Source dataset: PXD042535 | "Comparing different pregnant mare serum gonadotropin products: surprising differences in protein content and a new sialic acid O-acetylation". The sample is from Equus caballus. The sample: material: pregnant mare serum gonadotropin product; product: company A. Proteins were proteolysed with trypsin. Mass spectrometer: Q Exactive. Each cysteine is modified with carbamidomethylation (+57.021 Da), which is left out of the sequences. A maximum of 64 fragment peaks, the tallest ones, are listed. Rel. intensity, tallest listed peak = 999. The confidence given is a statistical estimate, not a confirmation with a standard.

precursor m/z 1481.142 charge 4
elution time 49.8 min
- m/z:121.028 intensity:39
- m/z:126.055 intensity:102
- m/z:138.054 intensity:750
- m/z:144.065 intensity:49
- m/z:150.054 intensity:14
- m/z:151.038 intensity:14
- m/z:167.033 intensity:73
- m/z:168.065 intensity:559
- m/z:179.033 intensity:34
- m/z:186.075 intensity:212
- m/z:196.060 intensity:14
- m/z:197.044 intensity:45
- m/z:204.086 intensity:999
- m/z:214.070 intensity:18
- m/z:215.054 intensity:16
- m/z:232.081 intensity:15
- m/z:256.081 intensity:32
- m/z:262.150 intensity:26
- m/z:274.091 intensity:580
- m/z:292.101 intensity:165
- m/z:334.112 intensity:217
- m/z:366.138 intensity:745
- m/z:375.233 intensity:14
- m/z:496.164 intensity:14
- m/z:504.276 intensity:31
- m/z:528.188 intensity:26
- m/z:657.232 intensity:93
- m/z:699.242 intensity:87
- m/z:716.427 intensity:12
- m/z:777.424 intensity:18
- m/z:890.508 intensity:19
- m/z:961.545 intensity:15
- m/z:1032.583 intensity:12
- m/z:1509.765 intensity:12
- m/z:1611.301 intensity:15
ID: VVHAVEAALAAFNAQNN(HexNAc6Hex5NeuAc3)GSYFQLVEISR as its M+1 isotope
Chance of being right: 0.90
Mods: an N-glycan of composition HexNAc6Hex5NeuAc3 on N17; Chemical formula: C246H387N47O120; Matched intensity: 86%; Bonds covered: 8 of 27; From protein: Alpha-2-HS-glycoprotein (AHSG, A0A5F5Q0V8); Location: 159-186
Labelled peaks:
mz,ion
262.15,y2 +SR
375.23,y3 +I
504.28,y4 +E
716.43,y6 +LV
777.42,b8
890.51,b9 +L
961.55,b10 +A
1032.58,b11 +A
138.05,HexNAc fragment
144.07,HexNAc fragment
168.07,HexNAc-2H2O
186.08,HexNAc-H2O
204.09,HexNAc
274.09,NeuAc-H2O
292.10,NeuAc
366.14,HexHexNAc
528.19,Hex2HexNAc
657.23,HexHexNAcNeuAc
1509.77,Y0²⁺
1611.30,Y1²⁺